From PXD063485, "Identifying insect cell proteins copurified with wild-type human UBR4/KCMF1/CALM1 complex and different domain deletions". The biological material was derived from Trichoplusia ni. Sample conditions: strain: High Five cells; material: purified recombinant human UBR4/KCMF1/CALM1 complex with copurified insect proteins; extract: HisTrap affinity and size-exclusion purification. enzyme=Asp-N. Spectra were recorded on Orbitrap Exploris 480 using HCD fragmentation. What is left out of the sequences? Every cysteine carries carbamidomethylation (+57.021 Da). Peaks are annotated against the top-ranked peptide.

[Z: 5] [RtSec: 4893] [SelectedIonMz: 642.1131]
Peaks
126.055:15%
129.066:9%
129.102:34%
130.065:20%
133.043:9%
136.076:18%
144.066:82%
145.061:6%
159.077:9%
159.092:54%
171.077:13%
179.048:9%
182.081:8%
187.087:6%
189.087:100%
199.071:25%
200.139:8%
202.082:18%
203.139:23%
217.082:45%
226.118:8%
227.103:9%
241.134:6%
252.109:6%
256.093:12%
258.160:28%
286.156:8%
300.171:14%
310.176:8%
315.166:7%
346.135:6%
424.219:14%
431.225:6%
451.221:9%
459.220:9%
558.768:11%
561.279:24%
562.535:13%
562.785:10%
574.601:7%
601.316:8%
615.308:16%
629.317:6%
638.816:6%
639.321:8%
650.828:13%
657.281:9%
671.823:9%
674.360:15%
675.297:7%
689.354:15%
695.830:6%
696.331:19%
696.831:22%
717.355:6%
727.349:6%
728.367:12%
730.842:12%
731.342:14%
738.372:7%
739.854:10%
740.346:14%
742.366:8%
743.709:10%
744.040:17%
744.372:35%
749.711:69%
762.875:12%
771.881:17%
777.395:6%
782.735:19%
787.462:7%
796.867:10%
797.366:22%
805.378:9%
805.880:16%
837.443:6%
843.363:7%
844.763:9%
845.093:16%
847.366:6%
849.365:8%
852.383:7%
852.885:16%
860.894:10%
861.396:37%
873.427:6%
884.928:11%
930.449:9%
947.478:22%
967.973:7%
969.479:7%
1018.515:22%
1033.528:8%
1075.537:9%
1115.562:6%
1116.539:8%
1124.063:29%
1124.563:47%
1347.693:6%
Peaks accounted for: 182.081 = y1 +Y, 310.176 = y2 +K, 424.219 = y3 +N, 561.279 = y4 +H, 674.360 = y5 +L, 947.478 = y7 +CL, 1018.515 = y8 +A, 967.973 = y15++, 1075.537 = y17++ +SK, 717.355 = y17+++, 1124.063 = y18++ +P, 749.711 = y18+++, 782.735 = y19+++ +V, 844.763 = y20+++ +W, 217.082 = b2 +DT, 675.297 = b7, 930.449 = y7-NH3, 199.071 = b2-H2O, 256.093 = b3-H2O, 657.281 = b7-H2O, 843.363 = b8-H2O, 189.087 = a2, 315.166 = SNL internal, 346.135 = GSSN internal, 601.316 = PSKKC internal, 738.372 = PSKKCH internal, 133.043 = imm. C(cam), 136.076 = imm. Y, 159.092 = imm. W, 845.093 = y20+++ iso1, 1124.563 = y18++ iso1
ID: DTGSSNLWVPSKKCHYTNIACLLHNKY
Probability correct: 0.99
Could also be: n/a
Elemental formula: C141H216N40O42S2 | Calculated monoisotopic mass: 3205.5437 Da | Explained intensity: 42% | Backbone bonds with an ion: 13 of 26 | Source protein: Lysosomal aspartic protease (LOC113500335, A0A7E5W890) | Organism: Trichoplusia ni